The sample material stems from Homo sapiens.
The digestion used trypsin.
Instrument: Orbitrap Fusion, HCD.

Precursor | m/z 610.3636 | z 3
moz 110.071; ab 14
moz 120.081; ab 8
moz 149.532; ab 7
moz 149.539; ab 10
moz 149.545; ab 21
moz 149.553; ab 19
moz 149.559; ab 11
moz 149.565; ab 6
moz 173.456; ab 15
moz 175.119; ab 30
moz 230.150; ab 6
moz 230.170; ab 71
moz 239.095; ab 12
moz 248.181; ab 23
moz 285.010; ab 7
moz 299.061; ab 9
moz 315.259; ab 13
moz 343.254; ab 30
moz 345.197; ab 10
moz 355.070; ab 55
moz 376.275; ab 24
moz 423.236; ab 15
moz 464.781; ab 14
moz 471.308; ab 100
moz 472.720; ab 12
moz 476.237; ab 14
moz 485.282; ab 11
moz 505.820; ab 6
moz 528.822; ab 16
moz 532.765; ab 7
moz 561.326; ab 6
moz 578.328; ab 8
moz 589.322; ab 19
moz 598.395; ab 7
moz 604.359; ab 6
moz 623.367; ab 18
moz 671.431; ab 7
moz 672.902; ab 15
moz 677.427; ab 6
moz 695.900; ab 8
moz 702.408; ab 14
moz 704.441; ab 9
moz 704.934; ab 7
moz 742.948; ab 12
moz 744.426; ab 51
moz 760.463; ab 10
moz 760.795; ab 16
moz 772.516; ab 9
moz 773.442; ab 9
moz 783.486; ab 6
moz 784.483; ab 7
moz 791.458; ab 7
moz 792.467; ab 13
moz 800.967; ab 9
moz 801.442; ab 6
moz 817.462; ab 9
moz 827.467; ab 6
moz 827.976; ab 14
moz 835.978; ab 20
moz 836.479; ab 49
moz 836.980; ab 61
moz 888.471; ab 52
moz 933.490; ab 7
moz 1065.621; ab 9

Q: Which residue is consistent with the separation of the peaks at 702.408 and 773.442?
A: The distance between the peaks is 71.034, which fits the residue mass of alanine (A), 71.037.

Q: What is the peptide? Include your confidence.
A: [+229.1629]-DMLLAN[+0.9840]K[+229.1629]VPAAAR (0.99)

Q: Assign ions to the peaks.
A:
175.119,y1
485.282,y5
471.308,y7^2
528.822,y8^2
677.427,y11^2
742.948,y12^2
345.197,b1
476.237,b2
589.322,b3
702.408,b4
773.442,b5
888.471,b6
623.367,b7^2
672.902,b8^2
792.467,b11^2
561.326,a3
604.359,precursor-H2O^3
230.170,whole tag

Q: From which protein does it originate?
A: Putative ribosomal protein uL10-like (RPLP0P6, Q8NHW5), residues 100 to 112; it is shared, with other genes numbering 1.

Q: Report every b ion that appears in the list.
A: b1, b2, b3, b4, b5, b6, b7, b8 and b11.

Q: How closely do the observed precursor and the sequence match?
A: The calculated m/z is 610.3622, so the error is +2.4 ppm.

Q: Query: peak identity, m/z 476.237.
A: The m/z 476.237 peak is b2, meaning the first 2 residues (DM), charge 1+.